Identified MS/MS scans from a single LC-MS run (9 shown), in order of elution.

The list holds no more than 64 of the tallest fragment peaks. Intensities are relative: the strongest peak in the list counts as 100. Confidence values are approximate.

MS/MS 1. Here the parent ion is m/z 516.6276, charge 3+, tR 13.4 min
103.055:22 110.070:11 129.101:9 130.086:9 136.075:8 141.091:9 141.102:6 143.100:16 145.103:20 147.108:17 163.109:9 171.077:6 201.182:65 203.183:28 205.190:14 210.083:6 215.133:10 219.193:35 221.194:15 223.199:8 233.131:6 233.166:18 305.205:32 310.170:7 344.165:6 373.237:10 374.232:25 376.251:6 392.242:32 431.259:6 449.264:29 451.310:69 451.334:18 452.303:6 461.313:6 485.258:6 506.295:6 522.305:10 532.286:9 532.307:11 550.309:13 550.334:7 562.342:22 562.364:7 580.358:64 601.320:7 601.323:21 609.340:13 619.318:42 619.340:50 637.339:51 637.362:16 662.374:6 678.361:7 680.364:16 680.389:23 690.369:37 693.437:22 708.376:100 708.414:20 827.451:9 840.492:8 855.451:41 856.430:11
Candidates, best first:
1. (+304.21)-SGTSAFLEK(+304.21) [confident]
Calculated mass: 1546.8816 Da | Error: -13.3 ppm
Assigned peaks:
m/z 708.376: b5
m/z 451.310: y1
m/z 580.358: y2
m/z 637.339: b4
m/z 619.340: b4-18
m/z 855.451: b6
m/z 690.369: b5-18
m/z 392.242: b1
m/z 305.205: intact tag
m/z 449.264: b2
m/z 680.389: a5
m/z 562.342: y2-18
m/z 693.437: y3
m/z 609.340: a4
m/z 550.309: b3
m/z 532.307: b3-18
m/z 522.305: a3
m/z 827.451: a6
m/z 840.492: y4
m/z 431.259: b2-18

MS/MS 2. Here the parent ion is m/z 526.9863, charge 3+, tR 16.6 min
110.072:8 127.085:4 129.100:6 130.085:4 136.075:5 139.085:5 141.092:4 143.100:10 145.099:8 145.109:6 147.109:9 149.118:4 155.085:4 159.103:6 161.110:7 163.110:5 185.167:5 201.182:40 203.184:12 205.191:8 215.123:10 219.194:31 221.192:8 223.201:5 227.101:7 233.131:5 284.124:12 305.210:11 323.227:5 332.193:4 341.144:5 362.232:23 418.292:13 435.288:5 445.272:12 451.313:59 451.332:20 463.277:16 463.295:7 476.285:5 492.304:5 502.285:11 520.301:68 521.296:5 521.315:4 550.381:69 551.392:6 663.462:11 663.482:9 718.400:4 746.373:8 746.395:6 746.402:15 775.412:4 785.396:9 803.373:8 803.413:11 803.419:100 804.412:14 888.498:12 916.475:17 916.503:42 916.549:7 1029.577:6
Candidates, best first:
1. (+304.21)-GTGPEGLIVK(+304.21) [confident]
Calculated mass: 1577.9602 Da | Error: -14.6 ppm
Assigned peaks:
m/z 803.419: b6
m/z 550.381: y2
m/z 520.301: b3
m/z 451.313: y1
m/z 916.503: b7
m/z 362.232: b1
m/z 463.277: b2
m/z 746.402: b5
m/z 804.412: b6 M+1
m/z 445.272: b2-18
m/z 888.498: a7
m/z 284.124: int(GPE)
m/z 502.285: b3-18
m/z 305.210: intact tag
m/z 663.462: y3
m/z 785.396: b6-18
m/z 227.101: int(PE)
m/z 551.392: y2 M+1
m/z 1029.577: b8
m/z 492.304: a3
m/z 521.296: b3 M+1
m/z 341.144: int(GPEG)
m/z 435.288: a2
m/z 521.315: precursor-17^3+
m/z 775.412: a6
m/z 718.400: a5

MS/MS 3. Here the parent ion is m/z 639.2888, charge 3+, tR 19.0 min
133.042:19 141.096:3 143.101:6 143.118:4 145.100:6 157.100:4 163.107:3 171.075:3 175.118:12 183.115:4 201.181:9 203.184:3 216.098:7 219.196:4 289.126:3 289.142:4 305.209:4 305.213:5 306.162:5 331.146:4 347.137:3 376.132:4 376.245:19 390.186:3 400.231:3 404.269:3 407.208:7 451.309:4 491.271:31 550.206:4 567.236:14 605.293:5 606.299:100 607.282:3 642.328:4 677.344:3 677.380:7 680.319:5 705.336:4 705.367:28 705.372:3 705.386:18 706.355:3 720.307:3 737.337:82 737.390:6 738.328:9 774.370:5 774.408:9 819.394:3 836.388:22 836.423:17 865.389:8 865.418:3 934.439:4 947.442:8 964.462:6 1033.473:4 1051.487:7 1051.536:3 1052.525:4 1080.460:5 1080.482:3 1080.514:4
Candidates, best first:
1. (+304.21)-ADDVC(+57.02)SQVGLC(+57.02)TMR [confident]
Calculated mass: 1914.8905 Da | Error: -23.9 ppm
Assigned peaks:
m/z 606.299: b3
m/z 737.337: y6
m/z 491.271: b2
m/z 376.245: b1
m/z 133.042: imm C(cam)
m/z 836.423: y7
m/z 567.236: y4
m/z 175.118: y1
m/z 947.442: y8-17
m/z 865.389: b5
m/z 216.098: int(SQ)
m/z 1051.487: y9
m/z 407.208: y3
m/z 677.380: a4
m/z 964.462: y8
m/z 680.319: y5
m/z 306.162: y2
m/z 550.206: y4-17
m/z 934.439: b6-18
m/z 331.146: int(GLC(+57.02))
m/z 376.132: int(C(+57.02)SQ)
m/z 1033.473: y9-18
m/z 305.209: intact tag
m/z 1080.482: b7
m/z 390.186: y3-17
m/z 705.372: b4
m/z 720.307: y6-17
m/z 347.137: int(VC(+57.02)S)
m/z 289.126: y2-17
m/z 819.394: y7-17

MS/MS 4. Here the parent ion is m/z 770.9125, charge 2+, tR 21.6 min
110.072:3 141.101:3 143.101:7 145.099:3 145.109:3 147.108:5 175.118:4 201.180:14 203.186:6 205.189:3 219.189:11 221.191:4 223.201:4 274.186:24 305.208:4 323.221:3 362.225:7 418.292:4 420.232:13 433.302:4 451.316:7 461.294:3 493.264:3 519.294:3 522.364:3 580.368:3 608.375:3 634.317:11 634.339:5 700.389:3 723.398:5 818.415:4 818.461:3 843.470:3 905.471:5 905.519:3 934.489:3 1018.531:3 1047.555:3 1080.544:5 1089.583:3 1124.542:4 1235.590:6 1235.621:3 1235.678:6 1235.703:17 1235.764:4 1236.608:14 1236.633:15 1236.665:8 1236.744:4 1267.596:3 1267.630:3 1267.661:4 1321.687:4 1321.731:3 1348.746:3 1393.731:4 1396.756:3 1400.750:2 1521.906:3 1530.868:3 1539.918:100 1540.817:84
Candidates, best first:
1. (+304.21)-GVFDQVTTDVR [probable]
Calculated mass: 1539.8200 Da | Error: -6.2 ppm
Assigned peaks:
m/z 1540.817: precursor
m/z 274.186: y2
m/z 362.225: b1
m/z 1080.544: y9
m/z 723.398: b4
m/z 1267.661: b9
m/z 818.415: y7
m/z 175.118: y1
m/z 305.208: intact tag
m/z 433.302: a2
m/z 461.294: b2
m/z 1348.746: b10-18
m/z 608.375: b3
m/z 580.368: a3

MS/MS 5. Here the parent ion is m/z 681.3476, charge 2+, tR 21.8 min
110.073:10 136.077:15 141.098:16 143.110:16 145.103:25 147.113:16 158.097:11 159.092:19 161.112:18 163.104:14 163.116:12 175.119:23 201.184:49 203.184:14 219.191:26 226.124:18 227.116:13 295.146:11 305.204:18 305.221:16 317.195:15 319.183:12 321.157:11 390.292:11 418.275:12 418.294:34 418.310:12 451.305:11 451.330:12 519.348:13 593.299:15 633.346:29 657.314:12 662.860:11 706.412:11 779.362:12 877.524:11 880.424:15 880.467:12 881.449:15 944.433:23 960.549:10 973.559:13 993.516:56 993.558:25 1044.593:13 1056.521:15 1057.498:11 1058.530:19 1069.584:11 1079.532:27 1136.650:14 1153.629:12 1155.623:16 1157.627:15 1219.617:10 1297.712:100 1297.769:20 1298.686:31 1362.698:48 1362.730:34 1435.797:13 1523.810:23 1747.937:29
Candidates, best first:
1. (+304.21)-LTWTAM(+15.99)YR [probable]
Calculated mass: 1360.7116 Da | Error: -22.7 ppm
Assigned peaks:
m/z 418.294: b1
m/z 175.119: y1
m/z 944.433: y7
m/z 159.092: imm W
m/z 136.077: imm Y
m/z 880.424: y7-64
m/z 593.299: y5-64
m/z 519.348: b2
m/z 657.314: y5
m/z 321.157: y2-17
m/z 877.524: b5
m/z 390.292: a1
m/z 158.097: y1-17
m/z 960.549: b6-64

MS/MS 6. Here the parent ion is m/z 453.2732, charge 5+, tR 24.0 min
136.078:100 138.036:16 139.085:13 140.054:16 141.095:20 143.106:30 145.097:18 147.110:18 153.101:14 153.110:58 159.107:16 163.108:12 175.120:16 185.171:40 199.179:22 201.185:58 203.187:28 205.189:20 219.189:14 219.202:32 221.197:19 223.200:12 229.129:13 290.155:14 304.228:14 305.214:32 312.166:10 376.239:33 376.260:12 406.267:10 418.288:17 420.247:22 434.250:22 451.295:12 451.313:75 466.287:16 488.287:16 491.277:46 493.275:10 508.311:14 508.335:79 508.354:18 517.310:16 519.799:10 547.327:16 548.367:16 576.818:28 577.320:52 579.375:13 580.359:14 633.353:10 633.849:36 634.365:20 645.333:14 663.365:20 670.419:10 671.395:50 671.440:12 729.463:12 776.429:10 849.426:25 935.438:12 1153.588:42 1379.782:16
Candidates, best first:
1. (+304.21)-ADK(+304.21)DDLILVYGK(+304.21) [confident]
Calculated mass: 2261.3399 Da | Error: -4.5 ppm
Assigned peaks:
m/z 136.078: imm Y
m/z 508.335: y2
m/z 451.313: y1
m/z 577.320: b5^2+
m/z 671.395: y3
m/z 491.277: b2
m/z 1153.588: b5
m/z 633.849: b6^2+
m/z 305.214: intact tag
m/z 1379.782: b7
m/z 376.260: b1
m/z 670.419: y9^2+
m/z 519.799: b4^2+
m/z 776.429: int(K(+304.21)DDL)

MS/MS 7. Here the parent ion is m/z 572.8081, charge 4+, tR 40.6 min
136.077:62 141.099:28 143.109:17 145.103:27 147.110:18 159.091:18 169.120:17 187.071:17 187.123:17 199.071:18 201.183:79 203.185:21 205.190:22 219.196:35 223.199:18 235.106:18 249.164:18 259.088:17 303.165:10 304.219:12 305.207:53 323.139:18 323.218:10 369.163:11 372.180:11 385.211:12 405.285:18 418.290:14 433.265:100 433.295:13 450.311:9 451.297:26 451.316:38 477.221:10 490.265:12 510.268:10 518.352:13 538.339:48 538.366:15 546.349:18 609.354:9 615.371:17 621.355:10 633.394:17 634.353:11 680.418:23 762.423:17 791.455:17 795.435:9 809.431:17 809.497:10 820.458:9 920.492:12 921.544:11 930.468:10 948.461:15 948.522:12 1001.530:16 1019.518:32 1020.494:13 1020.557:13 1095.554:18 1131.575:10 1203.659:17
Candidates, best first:
1. (+304.21)-QLSEGEAIAYIEAASK(+304.21) [confident]
Calculated mass: 2287.2521 Da | Error: -21.3 ppm
Assigned peaks:
m/z 433.265: b1
m/z 136.077: imm Y
m/z 305.207: y3^2+
m/z 538.339: y2
m/z 451.316: y1
m/z 1019.518: b7
m/z 680.418: y4
m/z 405.285: a1
m/z 235.106: int(AY)
m/z 546.349: b2
m/z 633.394: b3
m/z 1203.659: b9
m/z 615.371: b3-18
m/z 762.423: b4
m/z 791.455: y5-18
m/z 187.071: int(EG)
m/z 1001.530: b7-18
m/z 518.352: a2
m/z 920.492: a6
m/z 385.211: int(EAIA)
m/z 948.522: b6
m/z 809.497: y5
m/z 930.468: b6-18

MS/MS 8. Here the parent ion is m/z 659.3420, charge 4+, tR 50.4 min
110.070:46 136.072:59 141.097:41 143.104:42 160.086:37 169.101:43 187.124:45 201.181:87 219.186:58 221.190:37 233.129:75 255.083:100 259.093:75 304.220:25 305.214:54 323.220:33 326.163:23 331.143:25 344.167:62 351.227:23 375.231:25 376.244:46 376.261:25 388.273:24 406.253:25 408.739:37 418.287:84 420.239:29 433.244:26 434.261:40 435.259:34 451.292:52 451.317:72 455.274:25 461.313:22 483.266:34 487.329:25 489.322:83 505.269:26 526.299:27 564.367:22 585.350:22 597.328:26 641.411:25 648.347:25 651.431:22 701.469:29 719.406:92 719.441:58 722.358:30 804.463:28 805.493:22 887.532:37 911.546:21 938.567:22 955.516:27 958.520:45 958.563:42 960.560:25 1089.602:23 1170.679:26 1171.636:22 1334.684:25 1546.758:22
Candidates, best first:
1. (+304.21)-LSVDPAALASAMNEMQHLK(+304.21) [confident]
Calculated mass: 2633.4131 Da | Error: -28.1 ppm
Assigned peaks:
m/z 418.287: b1
m/z 451.317: y1
m/z 719.441: b4
m/z 305.214: intact tag
m/z 110.070: imm H
m/z 958.520: y15^2+
m/z 958.563: b7
m/z 887.532: b6
m/z 701.469: y3
m/z 960.560: y5
m/z 487.329: b2-18
m/z 1334.684: y8
m/z 351.227: y3^2+
m/z 1089.602: y6
m/z 1546.758: y11-17

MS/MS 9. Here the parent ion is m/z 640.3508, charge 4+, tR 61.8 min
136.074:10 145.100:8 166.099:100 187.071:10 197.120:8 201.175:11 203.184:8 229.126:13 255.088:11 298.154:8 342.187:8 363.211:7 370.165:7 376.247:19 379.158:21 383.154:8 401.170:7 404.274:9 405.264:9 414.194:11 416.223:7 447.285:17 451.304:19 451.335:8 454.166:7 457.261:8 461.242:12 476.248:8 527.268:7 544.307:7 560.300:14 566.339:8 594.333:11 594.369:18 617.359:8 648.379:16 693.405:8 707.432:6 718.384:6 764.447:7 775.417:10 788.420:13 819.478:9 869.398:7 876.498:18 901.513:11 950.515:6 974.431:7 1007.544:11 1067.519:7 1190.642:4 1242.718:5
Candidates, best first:
1. (+304.21)-AAFVAEGGIPVLVEIVEVGTQR [confident]
Calculated mass: 2557.4422 Da | Error: -26.6 ppm
Assigned peaks:
m/z 376.247: b1
m/z 594.369: b3
m/z 447.285: b2
m/z 560.300: y5
m/z 788.420: y7
m/z 461.242: y4
m/z 1007.544: b8
m/z 901.513: y8
m/z 566.339: a3
m/z 693.405: b4
m/z 764.447: b5
m/z 950.515: b7
m/z 1242.718: y11

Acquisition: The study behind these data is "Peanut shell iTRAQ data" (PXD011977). Organism of origin: Arachis hypogaea. Experimental condition: run type: fraction series; material: shell; extract: high-pH reversed-phase peptide fraction; itraq channels: mixed treatment conditions. Proteins were proteolysed with trypsin. Instrument | TripleTOF 5600.